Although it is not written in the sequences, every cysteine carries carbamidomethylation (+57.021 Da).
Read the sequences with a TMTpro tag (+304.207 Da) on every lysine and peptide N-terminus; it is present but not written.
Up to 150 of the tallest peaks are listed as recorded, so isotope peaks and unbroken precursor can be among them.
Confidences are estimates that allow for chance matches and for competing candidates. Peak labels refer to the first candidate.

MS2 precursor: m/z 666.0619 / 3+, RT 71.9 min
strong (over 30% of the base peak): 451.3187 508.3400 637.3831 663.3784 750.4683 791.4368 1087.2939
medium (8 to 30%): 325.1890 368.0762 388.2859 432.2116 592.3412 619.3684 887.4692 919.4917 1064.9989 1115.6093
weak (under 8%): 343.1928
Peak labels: 451.3187 (y1 +K), 508.3400 (y2 +G), 637.3831 (y3 +E), 750.4683 (y4 +L), 592.3412 (b2 +TW), 663.3784 (b3 +A), 791.4368 (b4 +Q), 919.4917 (b5 +Q), 619.3684 (y3-H2O), 1115.6093 (b7-H2O)
First choice: TWAQQLTLLEGK
Conf.: very strong
Monoisotopic mass: 1995.1650 Da
Precursor mass error: -0.6 ppm
Share of listed intensity explained: 75%
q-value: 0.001
Observed mass: 1995.164 Da

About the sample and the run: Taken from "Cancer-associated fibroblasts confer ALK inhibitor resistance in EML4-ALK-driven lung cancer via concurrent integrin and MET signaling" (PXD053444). The sample derives from Homo sapiens. Conditions of this sample: run type: fraction series; extract: whole proteome (no phospho-enrichment); tmt channels: vehicle (DMSO) or ALK inhibitor (AL1), monoculture or coculture with fibroblasts, 4 replicates each; fraction: 23. Digestion protease: trypsin. Instrument: Q Exactive.